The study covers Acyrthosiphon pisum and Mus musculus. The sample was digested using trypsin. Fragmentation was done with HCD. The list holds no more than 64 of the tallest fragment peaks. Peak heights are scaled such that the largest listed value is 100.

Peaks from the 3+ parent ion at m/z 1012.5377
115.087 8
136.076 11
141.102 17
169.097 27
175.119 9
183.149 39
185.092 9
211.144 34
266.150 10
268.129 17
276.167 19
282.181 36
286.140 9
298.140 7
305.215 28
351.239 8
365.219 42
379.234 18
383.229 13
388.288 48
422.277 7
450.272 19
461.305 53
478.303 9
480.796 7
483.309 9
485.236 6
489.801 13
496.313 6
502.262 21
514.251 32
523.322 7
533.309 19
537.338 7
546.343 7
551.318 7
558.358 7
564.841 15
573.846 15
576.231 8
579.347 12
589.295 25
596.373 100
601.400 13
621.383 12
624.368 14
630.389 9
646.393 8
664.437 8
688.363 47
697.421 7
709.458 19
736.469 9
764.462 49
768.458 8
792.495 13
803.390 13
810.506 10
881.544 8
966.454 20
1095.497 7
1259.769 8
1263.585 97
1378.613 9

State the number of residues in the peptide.
25 residues long.

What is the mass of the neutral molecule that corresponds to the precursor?
3034.591 Da, calculated as (m/z − 1.00728) × 3.

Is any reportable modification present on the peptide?
Yes, this peptide carries a TMTpro tag on K2.

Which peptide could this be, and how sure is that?
#1 YK[+304.2071]PAPLATLPSTLDPAEYDVSPETR (confidence 0.99)

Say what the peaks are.
136.076 -> immonium Y, 141.102 -> int PA-CO, 169.097 -> int PA, 175.119 -> y1, 183.149 -> int PL-CO, 185.092 -> int PS, 211.144 -> int PL, 266.150 -> int PAP, 268.129 -> int PST-H2O, 276.167 -> y2, 282.181 -> int APL, 286.140 -> int PST, 298.140 -> int PAE, 305.215 -> tag ion, 379.234 -> int PAPL, 383.229 -> int PLAT, 450.272 -> int PAPLA, 485.236 -> y4-NH3, 496.313 -> int PLATL, 502.262 -> y4, 514.251 -> int PSTLD, 523.322 -> b7^2, 551.318 -> int PAPLAT, 564.841 -> b8-H2O^2, 573.846 -> b8^2, 576.231 -> int PAEYD, 579.347 -> b2-NH3, 589.295 -> y5, 596.373 -> b2, 601.400 -> int K[+304.2071]PA, 621.383 -> b9-H2O^2, 630.389 -> b9^2, 688.363 -> y6, 736.469 -> a4, 764.462 -> b4, 803.390 -> y7, 966.454 -> y8, 1095.497 -> y9, 1259.769 -> b9, 1263.585 -> y11, 1378.613 -> y12

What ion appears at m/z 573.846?
You are looking at b8^2 at m/z 573.846, which corresponds to the first 8 residues (YKPAPLAT), charge 2+.

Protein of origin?
NADH dehydrogenase [ubiquinone] 1 beta subcomplex subunit 4 (Ndufb4, Q9CQC7, Mus musculus), residues 6 to 30.

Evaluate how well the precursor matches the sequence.
Referenced to the computed m/z of 1012.5347, the error is +2.9 ppm.

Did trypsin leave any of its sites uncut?
No missed sites.